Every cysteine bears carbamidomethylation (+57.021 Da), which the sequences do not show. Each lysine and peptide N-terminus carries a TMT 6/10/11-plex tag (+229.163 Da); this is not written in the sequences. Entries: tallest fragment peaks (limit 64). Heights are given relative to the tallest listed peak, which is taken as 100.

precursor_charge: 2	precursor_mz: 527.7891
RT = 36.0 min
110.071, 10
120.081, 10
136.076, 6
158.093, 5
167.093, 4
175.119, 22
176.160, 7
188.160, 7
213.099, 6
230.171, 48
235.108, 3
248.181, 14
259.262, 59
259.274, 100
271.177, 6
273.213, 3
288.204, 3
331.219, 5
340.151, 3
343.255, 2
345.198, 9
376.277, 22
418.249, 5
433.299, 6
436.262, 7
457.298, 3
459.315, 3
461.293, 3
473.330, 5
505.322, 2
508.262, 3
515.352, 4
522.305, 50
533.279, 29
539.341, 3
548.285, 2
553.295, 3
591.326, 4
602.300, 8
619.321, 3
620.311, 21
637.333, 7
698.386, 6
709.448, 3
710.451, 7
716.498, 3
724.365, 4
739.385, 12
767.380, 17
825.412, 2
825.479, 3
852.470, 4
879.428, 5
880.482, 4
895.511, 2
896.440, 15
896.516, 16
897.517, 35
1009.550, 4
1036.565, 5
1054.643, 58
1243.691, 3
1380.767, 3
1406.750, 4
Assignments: {"y4": 522.31, "intact tag": 230.17, "b3": 533.28, "y1": 175.12, "b4": 620.31, "b5": 767.38, "a5": 739.39, "immonium F": 120.08, "b4-H2O": 602.30, "y5": 637.33, "y2-NH3": 271.18, "b2": 418.25, "b1": 331.22, "y1-NH3": 158.09, "y6": 724.37, "y2": 288.20, "y5-H2O": 619.32}
Peptide candidates:
- TSN[+0.9840]SFLR - 99%
PTMs: deamidation on N3
Molecular formula: C43[13C]4H76N11[15N]O15
Share of listed intensity explained: 34%
Source protein: Dimodular nonribosomal peptide synthase (dhbF, P45745)
Protein's organism: Bacillus subtilis
Neutral mass: 1053.564 Da
Residues whose order the peaks leave open: none

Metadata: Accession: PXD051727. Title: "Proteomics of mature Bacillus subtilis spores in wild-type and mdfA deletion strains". Sample origin: Bacillus subtilis PY79. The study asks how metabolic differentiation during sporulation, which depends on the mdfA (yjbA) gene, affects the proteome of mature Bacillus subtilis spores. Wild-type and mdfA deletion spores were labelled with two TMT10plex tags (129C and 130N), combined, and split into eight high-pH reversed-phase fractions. Sample details: strain: PY79; material: mature spores; extract: high pH reversed-phase peptide fraction; fraction: 3. The peptides come from proteins digested with trypsin. Instrument for these spectra: Orbitrap Fusion.